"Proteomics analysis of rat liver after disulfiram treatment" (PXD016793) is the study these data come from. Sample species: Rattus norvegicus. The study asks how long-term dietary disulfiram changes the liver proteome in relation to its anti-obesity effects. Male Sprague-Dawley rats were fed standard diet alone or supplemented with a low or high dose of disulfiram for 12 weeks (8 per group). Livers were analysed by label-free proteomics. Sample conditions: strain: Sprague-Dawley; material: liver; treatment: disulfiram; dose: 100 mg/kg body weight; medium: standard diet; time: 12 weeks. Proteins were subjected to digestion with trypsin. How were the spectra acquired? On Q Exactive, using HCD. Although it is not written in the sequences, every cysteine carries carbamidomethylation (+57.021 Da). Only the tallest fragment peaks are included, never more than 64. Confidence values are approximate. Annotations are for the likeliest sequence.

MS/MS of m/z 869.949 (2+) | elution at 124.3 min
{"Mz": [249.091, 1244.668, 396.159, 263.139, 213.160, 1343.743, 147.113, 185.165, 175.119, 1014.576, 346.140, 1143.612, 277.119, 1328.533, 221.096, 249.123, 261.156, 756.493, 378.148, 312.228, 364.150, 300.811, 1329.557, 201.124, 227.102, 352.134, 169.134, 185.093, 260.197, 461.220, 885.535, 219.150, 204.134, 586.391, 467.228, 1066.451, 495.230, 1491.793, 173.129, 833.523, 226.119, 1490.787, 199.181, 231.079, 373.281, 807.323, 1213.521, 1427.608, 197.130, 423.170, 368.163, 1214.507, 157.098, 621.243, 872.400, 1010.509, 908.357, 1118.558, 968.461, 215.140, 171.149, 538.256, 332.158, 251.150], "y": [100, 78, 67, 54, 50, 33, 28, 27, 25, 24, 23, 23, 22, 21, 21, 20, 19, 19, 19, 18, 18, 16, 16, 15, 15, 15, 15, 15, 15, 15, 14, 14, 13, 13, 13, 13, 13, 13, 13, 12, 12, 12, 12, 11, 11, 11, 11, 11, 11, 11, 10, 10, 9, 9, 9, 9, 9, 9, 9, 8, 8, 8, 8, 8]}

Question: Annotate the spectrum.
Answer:
y1: 147.113
internal VT-CO: 173.129
b2-CH4SO: 185.093
internal VT: 201.124
a2: 221.096
b2-H2O: 231.079
b2: 249.091
internal TF: 249.123
y2: 260.197
b3-CH4SO: 332.158
a3: 368.163
y3: 373.281
b3-H2O: 378.148
b3: 396.159
a4: 467.228
b4: 495.230
y5: 586.391
y7: 756.493
y8: 885.535
y9: 1014.576
y10: 1143.612
y11: 1244.668
y12: 1343.743
y13: 1490.787
y13 13C: 1491.793

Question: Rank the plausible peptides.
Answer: M[+15.9949]TFVTEEEGINVLLK (confident, 99%)
Further peaks fit a co-eluting peptide: LVVVDFSATWCGPCK/2 at m/z 869.92, with b2 213.160, b3 312.228, y4 461.220, y5 621.243, y6 807.323, y11 1328.533, y12 1427.608